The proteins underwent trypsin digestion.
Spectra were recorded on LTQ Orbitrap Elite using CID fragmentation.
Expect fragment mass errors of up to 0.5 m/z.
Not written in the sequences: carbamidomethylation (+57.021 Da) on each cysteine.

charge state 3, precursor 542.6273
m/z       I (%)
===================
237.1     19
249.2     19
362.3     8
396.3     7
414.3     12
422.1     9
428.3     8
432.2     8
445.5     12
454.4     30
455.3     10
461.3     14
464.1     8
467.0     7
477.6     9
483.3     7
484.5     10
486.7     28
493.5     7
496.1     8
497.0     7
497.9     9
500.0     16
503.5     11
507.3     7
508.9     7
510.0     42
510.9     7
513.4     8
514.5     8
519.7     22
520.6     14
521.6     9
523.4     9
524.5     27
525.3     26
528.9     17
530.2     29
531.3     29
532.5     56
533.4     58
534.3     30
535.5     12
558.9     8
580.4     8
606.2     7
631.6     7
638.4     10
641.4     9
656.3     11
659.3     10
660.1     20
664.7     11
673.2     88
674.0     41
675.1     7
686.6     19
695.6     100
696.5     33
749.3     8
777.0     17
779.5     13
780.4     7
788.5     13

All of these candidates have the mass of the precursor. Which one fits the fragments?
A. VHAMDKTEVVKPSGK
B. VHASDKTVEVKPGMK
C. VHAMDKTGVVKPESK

B; VHASDKTVEVKPGMK. Looking at matched b and y ions, we get 4 for A, 12 for B and 6 for C.

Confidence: high, 99%
Marked peaks:
237.1: b2
432.2: y4
464.1: y13+++
484.5: b9++
510.0: y14+++
558.9: y10++
638.4: b6
641.4: y6-H2O
659.3: y6
660.1: y12++
695.6: y13++
788.5: y7